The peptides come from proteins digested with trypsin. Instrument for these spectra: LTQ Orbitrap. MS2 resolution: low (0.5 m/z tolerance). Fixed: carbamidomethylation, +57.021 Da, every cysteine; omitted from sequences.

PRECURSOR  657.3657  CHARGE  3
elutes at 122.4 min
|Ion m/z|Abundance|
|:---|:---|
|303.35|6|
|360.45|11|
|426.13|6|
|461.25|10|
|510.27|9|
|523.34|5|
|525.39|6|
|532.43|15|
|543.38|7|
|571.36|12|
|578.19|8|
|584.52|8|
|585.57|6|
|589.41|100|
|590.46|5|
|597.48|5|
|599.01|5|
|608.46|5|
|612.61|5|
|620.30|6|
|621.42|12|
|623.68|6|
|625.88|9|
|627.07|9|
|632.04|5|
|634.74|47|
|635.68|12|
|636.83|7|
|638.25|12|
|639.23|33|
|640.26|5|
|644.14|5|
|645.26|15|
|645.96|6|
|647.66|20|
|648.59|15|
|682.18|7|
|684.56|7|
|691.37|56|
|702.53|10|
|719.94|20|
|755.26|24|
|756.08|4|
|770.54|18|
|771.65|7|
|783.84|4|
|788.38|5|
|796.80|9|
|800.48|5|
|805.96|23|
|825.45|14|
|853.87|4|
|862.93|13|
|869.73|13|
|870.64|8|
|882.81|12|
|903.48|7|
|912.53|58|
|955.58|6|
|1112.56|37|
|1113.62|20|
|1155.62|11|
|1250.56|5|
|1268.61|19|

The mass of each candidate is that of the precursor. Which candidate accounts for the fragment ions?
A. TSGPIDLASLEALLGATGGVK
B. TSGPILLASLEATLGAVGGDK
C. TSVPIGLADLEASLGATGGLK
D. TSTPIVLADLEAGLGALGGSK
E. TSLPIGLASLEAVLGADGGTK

A, which is TSGPIDLASLEALLGATGGVK.

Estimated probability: 0.99
Identified fragments:
303.35,y3
360.45,y4
461.25,y5
532.43,y6
589.41,y7
702.53,y8
608.46,y13 2+
644.14,y14 2+
571.36,b6
955.58,b10
1155.62,b12
578.19,b12 2+
1268.61,b13
634.74,b13 2+
691.37,b14 2+
719.94,b15 2+
912.53,b20 2+
625.88,b13-H2O 2+
903.48,b20-H2O 2+
755.26,b8 or b16 2+
825.45,b18-H2O 2+ or b9-NH3
862.93,b19 2+ or y18 2+
590.46,y7 isotope